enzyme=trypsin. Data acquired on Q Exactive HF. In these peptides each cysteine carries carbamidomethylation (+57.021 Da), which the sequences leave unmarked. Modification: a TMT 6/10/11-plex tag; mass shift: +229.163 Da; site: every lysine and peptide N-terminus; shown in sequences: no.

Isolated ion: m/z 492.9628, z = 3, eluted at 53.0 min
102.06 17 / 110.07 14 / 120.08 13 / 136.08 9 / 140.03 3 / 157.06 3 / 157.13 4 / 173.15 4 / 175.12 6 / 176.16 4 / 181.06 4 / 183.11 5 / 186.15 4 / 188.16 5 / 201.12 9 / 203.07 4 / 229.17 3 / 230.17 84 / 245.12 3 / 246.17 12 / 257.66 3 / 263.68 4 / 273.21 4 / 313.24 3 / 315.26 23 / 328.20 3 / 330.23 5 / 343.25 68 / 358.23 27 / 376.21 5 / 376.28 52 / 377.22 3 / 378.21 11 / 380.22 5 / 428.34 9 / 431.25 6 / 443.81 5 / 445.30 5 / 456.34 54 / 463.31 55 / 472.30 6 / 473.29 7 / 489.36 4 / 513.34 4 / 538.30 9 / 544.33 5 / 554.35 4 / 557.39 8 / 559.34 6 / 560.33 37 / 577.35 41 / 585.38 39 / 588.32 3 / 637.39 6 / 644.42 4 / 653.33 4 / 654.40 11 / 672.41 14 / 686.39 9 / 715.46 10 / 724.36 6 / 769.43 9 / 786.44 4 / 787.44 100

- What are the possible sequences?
  - LIESDLNSK, 99%

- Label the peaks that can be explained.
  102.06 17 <immonium E> / 110.07 14 <?> / 120.08 13 <?> / 136.08 9 <?> / 140.03 3 <?> / 157.06 3 <?> / 157.13 4 <?> / 173.15 4 <?> / 175.12 6 <?> / 176.16 4 <?> / 181.06 4 <?> / 183.11 5 <?> / 186.15 4 <?> / 188.16 5 <?> / 201.12 9 <?> / 203.07 4 <internal SD> / 229.17 3 <?> / 230.17 84 <tag ion> / 245.12 3 <?> / 246.17 12 <?> / 257.66 3 <?> / 263.68 4 <?> / 273.21 4 <?> / 313.24 3 <?> / 315.26 23 <a1> / 328.20 3 <?> / 330.23 5 <?> / 343.25 68 <b1> / 358.23 27 <?> / 376.21 5 <?> / 376.28 52 <y1> / 377.22 3 <?> / 378.21 11 <?> / 380.22 5 <?> / 428.34 9 <a2> / 431.25 6 <?> / 443.81 5 <?> / 445.30 5 <y2-H2O> / 456.34 54 <b2> / 463.31 55 <y2> / 472.30 6 <?> / 473.29 7 <?> / 489.36 4 <?> / 513.34 4 <?> / 538.30 9 <?> / 544.33 5 <?> / 554.35 4 <?> / 557.39 8 <a3> / 559.34 6 <y3-H2O> / 560.33 37 <y3-NH3> / 577.35 41 <y3> / 585.38 39 <b3> / 588.32 3 <?> / 637.39 6 <?> / 644.42 4 <a4> / 653.33 4 <?> / 654.40 11 <b4-H2O> / 672.41 14 <b4> / 686.39 9 <?> / 715.46 10 <?> / 724.36 6 <?> / 769.43 9 <b5-H2O> / 786.44 4 <?> / 787.44 100 <b5>